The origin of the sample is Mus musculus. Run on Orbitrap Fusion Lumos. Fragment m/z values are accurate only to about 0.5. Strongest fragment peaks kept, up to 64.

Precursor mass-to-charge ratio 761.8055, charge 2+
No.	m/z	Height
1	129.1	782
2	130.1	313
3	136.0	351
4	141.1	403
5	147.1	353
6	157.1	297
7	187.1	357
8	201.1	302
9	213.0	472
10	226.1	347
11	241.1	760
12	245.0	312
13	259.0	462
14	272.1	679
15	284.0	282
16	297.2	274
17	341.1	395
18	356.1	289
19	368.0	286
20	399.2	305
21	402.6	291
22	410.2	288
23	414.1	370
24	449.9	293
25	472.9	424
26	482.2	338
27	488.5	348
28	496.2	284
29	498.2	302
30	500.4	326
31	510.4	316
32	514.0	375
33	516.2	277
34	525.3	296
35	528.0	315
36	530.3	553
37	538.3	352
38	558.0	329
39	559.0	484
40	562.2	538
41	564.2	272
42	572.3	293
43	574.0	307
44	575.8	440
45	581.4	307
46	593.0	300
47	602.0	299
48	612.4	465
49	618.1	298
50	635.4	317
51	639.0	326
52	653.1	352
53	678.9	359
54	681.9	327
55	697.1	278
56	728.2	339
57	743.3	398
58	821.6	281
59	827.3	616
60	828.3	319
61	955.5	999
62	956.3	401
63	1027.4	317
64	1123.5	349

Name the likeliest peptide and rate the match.
- GEDPAGAVS(ph)EEEPR	99%

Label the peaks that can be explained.
272.1: y2, 530.3: y4, 187.1: b2, 399.2: b4, 697.1: b8, 157.1: y1-H2O, 827.3: y7-H3PO4, 449.9: y8-H3PO4^2+, 955.5: y9-H3PO4, 1123.5: y11-H3PO4, 284.0: b3-H2O, 828.3: y7-H3PO4 isotope, 956.3: y9-H3PO4 isotope

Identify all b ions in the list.
b2, b4 and b8.